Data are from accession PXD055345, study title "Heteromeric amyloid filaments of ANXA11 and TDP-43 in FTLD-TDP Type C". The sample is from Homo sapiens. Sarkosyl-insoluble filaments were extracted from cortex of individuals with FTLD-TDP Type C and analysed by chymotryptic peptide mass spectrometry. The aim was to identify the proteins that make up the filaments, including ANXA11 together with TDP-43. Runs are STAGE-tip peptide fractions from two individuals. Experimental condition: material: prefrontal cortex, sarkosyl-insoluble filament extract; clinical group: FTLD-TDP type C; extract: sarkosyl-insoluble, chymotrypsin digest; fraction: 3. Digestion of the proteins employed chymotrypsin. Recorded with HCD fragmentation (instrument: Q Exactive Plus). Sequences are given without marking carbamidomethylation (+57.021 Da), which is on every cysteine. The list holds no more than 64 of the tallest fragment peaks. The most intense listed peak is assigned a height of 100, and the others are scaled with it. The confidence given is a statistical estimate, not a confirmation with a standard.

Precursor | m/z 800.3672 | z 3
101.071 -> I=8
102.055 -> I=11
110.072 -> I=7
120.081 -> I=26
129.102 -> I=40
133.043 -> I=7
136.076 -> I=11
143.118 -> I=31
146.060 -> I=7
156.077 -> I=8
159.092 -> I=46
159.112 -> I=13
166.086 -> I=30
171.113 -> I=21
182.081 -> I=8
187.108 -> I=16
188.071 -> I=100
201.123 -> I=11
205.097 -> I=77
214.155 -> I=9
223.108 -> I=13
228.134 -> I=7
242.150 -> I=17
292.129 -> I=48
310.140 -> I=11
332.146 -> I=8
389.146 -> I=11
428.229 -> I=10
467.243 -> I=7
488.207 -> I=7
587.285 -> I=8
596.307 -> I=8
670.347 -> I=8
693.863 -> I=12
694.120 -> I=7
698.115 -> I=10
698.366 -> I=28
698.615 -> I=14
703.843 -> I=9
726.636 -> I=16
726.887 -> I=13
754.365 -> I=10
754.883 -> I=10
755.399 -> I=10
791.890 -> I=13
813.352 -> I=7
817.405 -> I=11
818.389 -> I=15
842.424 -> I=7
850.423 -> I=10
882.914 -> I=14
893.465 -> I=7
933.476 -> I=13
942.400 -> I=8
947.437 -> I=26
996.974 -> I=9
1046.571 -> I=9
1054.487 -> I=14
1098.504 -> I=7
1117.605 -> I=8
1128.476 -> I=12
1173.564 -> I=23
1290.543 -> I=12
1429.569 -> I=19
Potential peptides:
1. KDYRQLELACETQEEVDSW 99%
Share of listed intensity explained: 35%
Cleavages seen: 11 of 18
Species: Homo sapiens
Observed mass: 2398.080 Da
Annotation:
mz,ion
101.071,Q immonium
102.055,E immonium
133.043,C(cam) immonium
136.076,Y immonium
159.092,W immonium
205.097,y1
292.129,y2
389.146,y3-H2O
467.243,b7++
488.207,y4-H2O
703.843,b11++
754.365,b12++
818.389,b13++
882.914,b14++
933.476,b7
947.437,b15++
996.974,b16++
1046.571,b8
1054.487,b17++
1117.605,b9